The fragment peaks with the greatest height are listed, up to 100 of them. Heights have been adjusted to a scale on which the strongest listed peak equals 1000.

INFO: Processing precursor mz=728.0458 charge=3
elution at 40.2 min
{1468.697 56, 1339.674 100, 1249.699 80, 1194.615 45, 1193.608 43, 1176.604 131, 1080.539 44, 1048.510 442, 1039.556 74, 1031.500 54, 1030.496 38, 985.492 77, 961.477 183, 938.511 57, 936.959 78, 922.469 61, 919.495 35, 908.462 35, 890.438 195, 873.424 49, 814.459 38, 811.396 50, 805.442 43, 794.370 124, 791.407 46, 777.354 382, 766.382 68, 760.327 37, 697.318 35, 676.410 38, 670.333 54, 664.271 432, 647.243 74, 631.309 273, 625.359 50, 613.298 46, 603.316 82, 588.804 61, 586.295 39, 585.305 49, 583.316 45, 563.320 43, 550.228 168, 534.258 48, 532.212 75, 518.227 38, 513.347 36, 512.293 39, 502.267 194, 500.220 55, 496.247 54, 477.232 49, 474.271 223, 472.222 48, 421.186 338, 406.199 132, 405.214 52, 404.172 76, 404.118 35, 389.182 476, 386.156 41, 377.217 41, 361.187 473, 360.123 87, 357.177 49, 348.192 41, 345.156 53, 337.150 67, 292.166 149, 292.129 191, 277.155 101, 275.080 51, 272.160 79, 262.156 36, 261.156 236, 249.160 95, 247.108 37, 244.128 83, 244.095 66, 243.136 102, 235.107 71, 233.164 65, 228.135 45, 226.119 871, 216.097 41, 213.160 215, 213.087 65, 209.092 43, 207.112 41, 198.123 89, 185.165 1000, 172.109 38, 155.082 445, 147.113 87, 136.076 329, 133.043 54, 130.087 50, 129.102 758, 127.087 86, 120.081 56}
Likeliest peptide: LVPGAYLEYKSALLNEC[+57.0215]NK [99%]
Theoretical neutral mass: 2181.1140 Da
Precursor mass error: +0.7 ppm
Intensity explained: 75%
Neutral mass: 2181.116 Da
Residues whose order the peaks leave open: L1-V2, A5-Y6
Fragment matches:
y1	147.113
y2	261.156
y3	421.186
y4	550.228
y5	664.271
y6	777.354
y6²⁺	389.182
y7	890.438
y8	961.477
y9	1048.510
y10	1176.604
y10²⁺	588.804
y11	1339.674
y11²⁺	670.333
y12	1468.697
y13²⁺	791.407
y15²⁺	908.462
y16²⁺	936.959
y17²⁺	985.492
b2	213.160
y1-H2O	129.102
y1-NH3	130.087
y2-NH3	244.128
y4-H2O	532.212
y5-NH3	647.243
y6-NH3	760.327
y7-NH3	873.424
y9-H2O	1030.496
b6-H2O	583.316
a2	185.165
int. PG-CO	127.087
int. PG	155.082
int. AY-CO	207.112
int. PGA	226.119
int. LN	228.135
int. AY	235.107
int. LE	243.136
int. YL-CO	249.160
int. SAL	272.160
int. C[+57.0215]N	275.080
int. YL	277.155
int. GAY	292.129
int. YK	292.166
int. AYL	348.192
int. LNE	357.177
int. GAYL	405.214
int. YLE	406.199
int. AYLE	477.232
int. PGAYL	502.267
int. PGAYLE	631.309
immonium C(cam)	133.043
immonium Y	136.076

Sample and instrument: Conditions of this sample: run type: standard. MS/MS fragmentation: HCD. The peptides are synthetic standards.